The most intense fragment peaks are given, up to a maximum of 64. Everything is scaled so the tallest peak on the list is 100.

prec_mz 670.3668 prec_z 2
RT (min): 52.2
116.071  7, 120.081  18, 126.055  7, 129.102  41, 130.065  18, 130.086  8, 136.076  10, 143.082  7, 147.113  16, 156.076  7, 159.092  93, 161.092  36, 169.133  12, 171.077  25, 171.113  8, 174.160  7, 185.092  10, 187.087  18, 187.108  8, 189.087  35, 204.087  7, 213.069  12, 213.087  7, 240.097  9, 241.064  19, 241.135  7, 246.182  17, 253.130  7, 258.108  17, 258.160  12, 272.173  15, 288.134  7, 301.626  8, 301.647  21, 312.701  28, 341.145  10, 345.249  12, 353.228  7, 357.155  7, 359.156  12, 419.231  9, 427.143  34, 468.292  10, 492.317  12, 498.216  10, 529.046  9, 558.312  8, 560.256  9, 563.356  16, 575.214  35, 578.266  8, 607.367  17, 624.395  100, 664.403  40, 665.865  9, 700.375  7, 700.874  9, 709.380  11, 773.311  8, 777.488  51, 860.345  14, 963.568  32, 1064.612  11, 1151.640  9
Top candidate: TSSTWLTAFVVK (high)
Mods: none
Chemical formula: C63H98N14O18
Monoisotopic mass: 1338.7184 Da
Matched intensity: 47%
Bonds covered: 10 of 11
Precursor neutral mass: 1338.719 Da
Order taken from the database: T1-S2
Fragment matches: y1+ = 147.11, y2+ = 246.18, y3+ = 345.25, y4+ = 492.32, y5+ = 563.36, y6+ = 664.40, y7+ = 777.49, y8+ = 963.57, y9+ = 1064.61, y10+ = 1151.64, b2+ = 189.09, y1-H2O+ = 129.10, y1-NH3+ = 130.09, b2-H2O+ = 171.08, b3-H2O+ = 258.11, b4-H2O+ = 359.16, a2+ = 161.09, internal TW = 288.13, internal TAFV = 419.23, F immonium = 120.08, W immonium = 159.09

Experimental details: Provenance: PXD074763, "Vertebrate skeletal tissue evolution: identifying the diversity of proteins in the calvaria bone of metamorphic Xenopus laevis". Source species: Xenopus laevis. Recorded for this sample: material: calvaria bone (frontoparietal); time: stage NF60 (metamorphic tadpole). Proteins were proteolysed with trypsin. Acquisition details: instrument Q Exactive HF-X, fragmentation HCD.